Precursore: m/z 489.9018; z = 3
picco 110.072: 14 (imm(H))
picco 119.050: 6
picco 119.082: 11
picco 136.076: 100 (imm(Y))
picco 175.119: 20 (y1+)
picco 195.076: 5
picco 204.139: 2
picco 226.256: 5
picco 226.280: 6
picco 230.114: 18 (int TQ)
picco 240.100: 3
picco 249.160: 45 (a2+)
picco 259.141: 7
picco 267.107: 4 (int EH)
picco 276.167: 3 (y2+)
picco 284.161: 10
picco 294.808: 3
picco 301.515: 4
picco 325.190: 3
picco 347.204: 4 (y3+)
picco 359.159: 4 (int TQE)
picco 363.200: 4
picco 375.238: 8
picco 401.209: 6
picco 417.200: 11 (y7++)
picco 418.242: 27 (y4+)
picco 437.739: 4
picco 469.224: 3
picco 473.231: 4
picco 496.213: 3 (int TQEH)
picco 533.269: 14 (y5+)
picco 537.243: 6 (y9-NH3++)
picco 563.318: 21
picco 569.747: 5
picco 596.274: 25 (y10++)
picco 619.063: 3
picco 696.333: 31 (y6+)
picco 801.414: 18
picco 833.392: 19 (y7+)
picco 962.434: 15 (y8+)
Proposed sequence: YITQEHYDAATR
Reliability: near certain, 99%
Alternative assignments: none
Mods: none
Chemical formula: C64H94N18O22
Precursor mass error: +3.1 ppm
Share of listed intensity explained: 72%
Bond coverage: 9 of 11
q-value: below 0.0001
Taxon: Streptomyces peucetius
Observed mass: 1466.684 Da
Order taken from the database: Y1-I2, T3-Q4

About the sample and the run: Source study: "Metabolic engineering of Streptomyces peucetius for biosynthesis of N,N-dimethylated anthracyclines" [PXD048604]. organism=Streptomyces peucetius subsp. caesius. The protease here was trypsin. Instrument: Q Exactive HF, HCD.